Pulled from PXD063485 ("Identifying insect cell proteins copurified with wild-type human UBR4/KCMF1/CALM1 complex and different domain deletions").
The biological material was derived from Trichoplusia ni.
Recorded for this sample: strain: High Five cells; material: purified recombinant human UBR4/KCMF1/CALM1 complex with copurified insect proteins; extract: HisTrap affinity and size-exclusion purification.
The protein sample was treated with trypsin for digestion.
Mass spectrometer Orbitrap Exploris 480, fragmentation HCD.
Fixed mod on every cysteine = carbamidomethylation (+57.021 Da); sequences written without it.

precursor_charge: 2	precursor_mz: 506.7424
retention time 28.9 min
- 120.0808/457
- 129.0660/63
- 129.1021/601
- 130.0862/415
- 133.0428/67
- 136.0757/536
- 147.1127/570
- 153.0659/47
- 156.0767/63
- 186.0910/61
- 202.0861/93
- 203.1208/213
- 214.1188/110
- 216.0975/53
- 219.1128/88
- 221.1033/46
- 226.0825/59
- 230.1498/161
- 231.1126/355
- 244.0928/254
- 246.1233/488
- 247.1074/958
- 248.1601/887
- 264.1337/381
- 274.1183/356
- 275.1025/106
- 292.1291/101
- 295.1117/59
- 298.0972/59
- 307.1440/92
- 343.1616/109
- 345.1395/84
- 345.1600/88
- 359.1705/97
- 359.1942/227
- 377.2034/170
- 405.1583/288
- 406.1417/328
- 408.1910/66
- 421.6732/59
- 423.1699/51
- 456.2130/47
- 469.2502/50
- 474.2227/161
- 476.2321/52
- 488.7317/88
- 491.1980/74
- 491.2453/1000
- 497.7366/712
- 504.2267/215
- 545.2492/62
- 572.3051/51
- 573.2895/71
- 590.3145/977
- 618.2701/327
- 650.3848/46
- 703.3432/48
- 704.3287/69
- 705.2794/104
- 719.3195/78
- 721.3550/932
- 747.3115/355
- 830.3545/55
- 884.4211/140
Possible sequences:
- QYMVNETK [99%]
Formula: C43H69N11O15S
Monoisotopic mass: 1011.4695 Da
Precursor mass error: +0.7 ppm
Matched intensity: 77%
Fragment matches:
- 120.0808/457 <unknown>
- 129.0660/63 <unknown>
- 129.1021/601 <y1-H2O>
- 130.0862/415 <y1-NH3>
- 133.0428/67 <unknown>
- 136.0757/536 <imm. Y>
- 147.1127/570 <y1>
- 153.0659/47 <unknown>
- 156.0767/63 <unknown>
- 186.0910/61 <unknown>
- 202.0861/93 <unknown>
- 203.1208/213 <unknown>
- 214.1188/110 <int. VN>
- 216.0975/53 <int. NE-CO>
- 219.1128/88 <unknown>
- 221.1033/46 <unknown>
- 226.0825/59 <int. NE-H2O>
- 230.1498/161 <y2-H2O>
- 231.1126/355 <unknown>
- 244.0928/254 <int. NE>
- 246.1233/488 <y4^2>
- 247.1074/958 <unknown>
- 248.1601/887 <y2>
- 264.1337/381 <a2>
- 274.1183/356 <b2-H2O>
- 275.1025/106 <b2-NH3>
- 292.1291/101 <b2>
- 295.1117/59 <int. YM>
- 298.0972/59 <unknown>
- 307.1440/92 <unknown>
- 343.1616/109 <int. VNE>
- 345.1395/84 <int. NET>
- 345.1600/88 <int. MVN>
- 359.1705/97 <unknown>
- 359.1942/227 <y3-H2O>
- 377.2034/170 <y3>
- 405.1583/288 <b3-H2O>
- 406.1417/328 <b3-NH3>
- 408.1910/66 <unknown>
- 421.6732/59 <unknown>
- 423.1699/51 <b3>
- 456.2130/47 <unknown>
- 469.2502/50 <unknown>
- 474.2227/161 <y4-NH3>
- 476.2321/52 <unknown>
- 488.7317/88 <unknown>
- 491.1980/74 <unknown>
- 491.2453/1000 <y4>
- 497.7366/712 <prec-H2O^2>
- 504.2267/215 <b4-H2O>
- 545.2492/62 <unknown>
- 572.3051/51 <y5-H2O>
- 573.2895/71 <y5-NH3>
- 590.3145/977 <y5>
- 618.2701/327 <b5-H2O>
- 650.3848/46 <unknown>
- 703.3432/48 <y6-H2O>
- 704.3287/69 <y6-NH3>
- 705.2794/104 <unknown>
- 719.3195/78 <unknown>
- 721.3550/932 <y6>
- 747.3115/355 <b6-H2O>
- 830.3545/55 <unknown>
- 884.4211/140 <y7>